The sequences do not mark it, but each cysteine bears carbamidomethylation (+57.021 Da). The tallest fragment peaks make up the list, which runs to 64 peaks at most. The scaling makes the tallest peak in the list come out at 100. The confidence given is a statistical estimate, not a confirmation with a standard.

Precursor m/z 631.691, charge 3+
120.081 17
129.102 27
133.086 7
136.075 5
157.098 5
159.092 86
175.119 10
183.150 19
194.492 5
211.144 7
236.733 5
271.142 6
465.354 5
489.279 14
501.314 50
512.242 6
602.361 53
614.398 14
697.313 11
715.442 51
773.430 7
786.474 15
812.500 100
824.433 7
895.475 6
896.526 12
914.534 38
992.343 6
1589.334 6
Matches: {"SPTPIQSIAWPILLNSR": 0.90}
Mods: none | Theoretical neutral mass: 1892.0520 Da | Matched intensity: 59% | Precursor neutral mass: 1892.051 Da
Fragment assignments:
m/z 157.098: a2
m/z 159.092: immonium W
m/z 175.119: y1
m/z 183.150: int(PI-CO)
m/z 211.144: int(PI)
m/z 489.279: y4
m/z 602.361: y5
m/z 715.442: y6
m/z 812.500: y7
m/z 895.475: b9

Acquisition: Species: Trypanosoma brucei. Recorded for this sample: material: cells; time: bloodstream form. Digestion: trypsin. Instrument: Q Exactive. Fragments with a clear isotope pattern were recalculated as singly charged ions.